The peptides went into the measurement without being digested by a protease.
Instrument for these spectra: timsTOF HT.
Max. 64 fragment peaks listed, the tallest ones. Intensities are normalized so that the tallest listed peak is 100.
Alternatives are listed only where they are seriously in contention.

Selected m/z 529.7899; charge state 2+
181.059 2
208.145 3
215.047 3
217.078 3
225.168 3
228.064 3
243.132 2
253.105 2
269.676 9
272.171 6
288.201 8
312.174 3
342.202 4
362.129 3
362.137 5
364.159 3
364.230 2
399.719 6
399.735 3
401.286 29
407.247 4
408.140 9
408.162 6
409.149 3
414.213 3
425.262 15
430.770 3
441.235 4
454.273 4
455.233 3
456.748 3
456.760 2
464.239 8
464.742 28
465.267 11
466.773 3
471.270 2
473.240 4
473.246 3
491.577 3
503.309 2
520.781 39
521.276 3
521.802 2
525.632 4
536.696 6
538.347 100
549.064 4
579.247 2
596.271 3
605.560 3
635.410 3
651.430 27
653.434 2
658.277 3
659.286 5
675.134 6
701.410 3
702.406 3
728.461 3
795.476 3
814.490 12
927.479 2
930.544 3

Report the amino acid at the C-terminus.
That is leucine or isoleucine (L/I).

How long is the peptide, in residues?
Number of residues: 8.

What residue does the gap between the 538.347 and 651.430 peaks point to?
A difference of 113.083 is observed; it matches leucine or isoleucine (L/I), residue mass 113.084.

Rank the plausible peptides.
EDYIHIRI (high, 90%)

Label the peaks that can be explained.
y2 at 288.201 | y3 at 401.286 | y4 at 538.347 | y4^2 at 269.676 | y5 at 651.430 | y6 at 814.490 | y7^2 at 465.267 | b3 at 408.140 | b5 at 658.277 | b7 at 927.479 | b7^2 at 464.239 | y7-17^2 at 456.748 | b7-18^2 at 455.233 | a2 at 217.078 | p-18^2 at 520.781 | p-17^2 at 521.276 | internal-YIH at 414.213

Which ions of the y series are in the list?
y2, y3, y4, y5, y6 and y7.